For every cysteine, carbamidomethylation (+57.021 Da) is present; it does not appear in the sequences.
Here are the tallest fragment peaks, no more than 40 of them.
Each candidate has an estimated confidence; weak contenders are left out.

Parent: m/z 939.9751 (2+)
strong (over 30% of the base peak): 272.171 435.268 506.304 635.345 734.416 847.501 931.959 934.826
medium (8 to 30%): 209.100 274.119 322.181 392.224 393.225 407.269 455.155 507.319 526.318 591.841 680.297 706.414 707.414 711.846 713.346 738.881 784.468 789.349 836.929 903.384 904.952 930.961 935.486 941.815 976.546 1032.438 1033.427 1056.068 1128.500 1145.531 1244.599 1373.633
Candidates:
- AHLLAEVIENLECDPR	0.99
Formula: C80H131N23O27S
Matched intensity: 62%
Taxon: Homo sapiens
Stretches of unproven order: A1-H2, L11-D14, P15-R16
Annotation: 272.171 (y2+), 789.349 (y6+), 903.384 (y7+), 1032.438 (y8+), 1145.531 (y9+), 1244.599 (y10+), 1373.633 (y11+), 209.100 (b2+), 322.181 (b3+), 435.268 (b4+), 506.304 (b5+), 635.345 (b6+), 734.416 (b7+), 847.501 (b8+), 976.546 (b9+), 1128.500 (y9-NH3+), 930.961 (p-H2O++)

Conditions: The sample analysed here came from Homo sapiens. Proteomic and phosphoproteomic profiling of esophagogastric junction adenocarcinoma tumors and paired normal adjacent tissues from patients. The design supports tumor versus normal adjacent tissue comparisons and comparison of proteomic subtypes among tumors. Proteolysis: trypsin. Acquisition instrument: autoflex.